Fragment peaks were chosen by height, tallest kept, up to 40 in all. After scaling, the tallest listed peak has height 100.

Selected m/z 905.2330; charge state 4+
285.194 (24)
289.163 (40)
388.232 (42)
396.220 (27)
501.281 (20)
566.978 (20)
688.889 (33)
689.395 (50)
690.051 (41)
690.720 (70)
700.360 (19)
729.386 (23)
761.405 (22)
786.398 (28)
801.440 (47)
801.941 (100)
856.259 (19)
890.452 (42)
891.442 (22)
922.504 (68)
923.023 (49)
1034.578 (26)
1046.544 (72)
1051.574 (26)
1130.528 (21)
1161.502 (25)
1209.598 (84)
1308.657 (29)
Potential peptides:
1. LEPQPPVTGRPAIYGAPVPLGQAVYGVEEMLVGGR (prob. 60%)
Explained peaks: 1209.598 = y11, 1046.544 = y10, 922.504 = b18(2+), 890.452 = y8, 388.232 = y4, 289.163 = y3, 1308.657 = y12, 761.405 = b7

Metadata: The origin of the sample is Myxococcus xanthus DK 1622. The study asks how the phosphorylated single-domain response regulator EpsW activates exopolysaccharide biosynthesis in Myxococcus xanthus. It compares whole-cell proteomes of an epsW deletion mutant and wild type, and uses MiniTurbo proximity labelling (mTurbo-EpsW versus an sfGFP-mTurbo control) in wild type, difE and difD difG mutant backgrounds to find EpsW interaction partners. Sample conditions: strain: DK1622 background; material: cells. Protease: trypsin. MS/MS on Orbitrap Exploris 480, fragmentation by HCD.